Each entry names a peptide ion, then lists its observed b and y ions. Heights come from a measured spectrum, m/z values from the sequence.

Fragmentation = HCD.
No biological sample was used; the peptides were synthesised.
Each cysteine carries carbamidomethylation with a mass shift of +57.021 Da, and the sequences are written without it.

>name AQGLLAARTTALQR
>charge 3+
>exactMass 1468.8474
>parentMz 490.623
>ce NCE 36
m/z интенсивность отнесение
175.119 130 y1
200.103 140 b2
257.124 70 b3
303.178 20 y2
416.262 20 y3
458.770 70 y8²⁺
487.299 30 y4
494.288 230 y9²⁺
550.830 300 y10²⁺
588.346 30 y5
607.372 100 y11²⁺
635.883 999 y12²⁺
689.394 80 y6
699.912 40 y13²⁺

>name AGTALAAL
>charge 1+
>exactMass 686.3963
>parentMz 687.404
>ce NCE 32
m/z интенсивность отнесение
203.139 272 y2
230.114 527 b3
301.151 999 b4
414.235 581 b5
485.272 854 b6
556.309 527 b7

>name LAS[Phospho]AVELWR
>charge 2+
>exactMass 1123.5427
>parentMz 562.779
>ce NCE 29
m/z интенсивность отнесение
175.119 140 y1
185.128 330 b2
351.700 80 y5²⁺
352.127 100 b3
361.198 190 y2
423.164 20 b4
474.282 300 y3
603.325 999 y4
702.393 589 y5
773.430 290 y6
940.429 450 y7
1011.466 80 y8

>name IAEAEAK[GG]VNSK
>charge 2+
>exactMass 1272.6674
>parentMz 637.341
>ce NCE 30
m/z интенсивность отнесение
147.113 160 y1
185.128 999 b2
234.145 190 y2
314.171 430 b3
348.188 420 y3
385.208 210 b4
447.256 360 y4
463.751 60 b8²⁺
480.759 190 y8²⁺
514.251 110 b5
545.280 210 y9²⁺
580.799 400 y10²⁺
689.394 380 y5
760.431 749 y6
827.426 110 b7
889.474 749 y7
960.511 959 y8
1089.553 709 y9
1160.591 420 y10

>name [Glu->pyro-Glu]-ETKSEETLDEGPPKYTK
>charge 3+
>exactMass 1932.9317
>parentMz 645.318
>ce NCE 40
m/z интенсивность отнесение
147.113 450 y1
213.087 529 b2
248.160 280 y2
341.182 130 b3
367.216 270 y6²⁺
394.177 70 b7²⁺
395.727 150 y7²⁺
411.224 440 y3
428.214 380 b4
539.319 150 y4
557.257 509 b5
636.372 999 y5
686.299 370 b6
733.424 849 y6
787.347 480 b7
790.446 539 y7
900.431 70 b8
919.488 180 y8
1015.458 190 b9
1034.515 310 y9
1147.599 70 y10